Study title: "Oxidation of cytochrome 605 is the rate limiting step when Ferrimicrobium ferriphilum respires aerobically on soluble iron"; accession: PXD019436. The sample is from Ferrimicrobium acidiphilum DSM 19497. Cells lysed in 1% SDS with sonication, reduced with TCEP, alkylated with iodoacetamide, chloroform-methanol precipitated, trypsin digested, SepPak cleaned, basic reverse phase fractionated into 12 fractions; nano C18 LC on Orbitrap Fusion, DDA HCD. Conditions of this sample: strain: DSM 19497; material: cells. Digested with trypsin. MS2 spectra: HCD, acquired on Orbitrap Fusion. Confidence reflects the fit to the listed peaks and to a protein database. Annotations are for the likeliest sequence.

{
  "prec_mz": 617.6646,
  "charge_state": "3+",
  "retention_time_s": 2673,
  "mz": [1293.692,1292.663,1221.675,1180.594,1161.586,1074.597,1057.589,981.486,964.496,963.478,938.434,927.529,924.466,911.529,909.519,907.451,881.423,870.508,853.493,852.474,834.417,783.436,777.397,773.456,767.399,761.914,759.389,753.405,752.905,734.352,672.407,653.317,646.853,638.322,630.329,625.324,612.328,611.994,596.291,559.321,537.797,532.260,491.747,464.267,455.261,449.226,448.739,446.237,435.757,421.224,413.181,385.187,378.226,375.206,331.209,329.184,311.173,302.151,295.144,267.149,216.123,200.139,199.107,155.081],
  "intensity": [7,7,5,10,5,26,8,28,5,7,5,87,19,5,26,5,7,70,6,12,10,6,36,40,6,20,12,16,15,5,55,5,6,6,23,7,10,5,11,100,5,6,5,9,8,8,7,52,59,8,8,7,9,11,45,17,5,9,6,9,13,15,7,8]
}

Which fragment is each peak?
[(331.209, "y3 +GVR"), (446.237, "y4 +D"), (559.321, "y5 +I"), (672.407, "y6 +L"), (773.456, "y7 +T"), (870.508, "y8 +P"), (435.757, "y8++"), (927.529, "y9 +G"), (464.267, "y9++"), (1074.597, "y10 +F"), (537.797, "y10++"), (1221.675, "y11 +F"), (761.914, "y14++ +PGF"), (200.139, "b2 +AK"), (329.184, "b3 +E"), (630.329, "b6 +PGF"), (777.397, "b7 +F"), (924.466, "b8 +F"), (981.486, "b9 +G"), (1292.663, "b12 +PTL"), (378.226, "y7-H2O++"), (909.519, "y9-H2O"), (455.261, "y9-H2O++"), (752.905, "y14-H2O++"), (311.173, "b3-H2O"), (759.389, "b7-H2O"), (963.478, "b9-H2O"), (1161.586, "b11-H2O"), (638.322, "b12-NH3++"), (611.994, "precursor-NH3+++"), (155.081, "PG internal"), (199.107, "PT internal"), (267.149, "FF-CO internal"), (295.144, "FF internal"), (302.151, "PGF internal"), (596.291, "PGFFF internal"), (612.328, "precursor-NH3+++ M+1"), (753.405, "y14-H2O++ M+1")]

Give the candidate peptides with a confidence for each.
AKEPGFFFGPTLIDGVR (firm)

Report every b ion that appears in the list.
b2, b3, b6, b7, b8, b9 and b12.

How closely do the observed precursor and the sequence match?
Theory gives m/z 617.6648; the error is then -0.4 ppm.

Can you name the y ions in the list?
y3, y4, y5, y6, y7, y8, y9, y10, y11 and y14.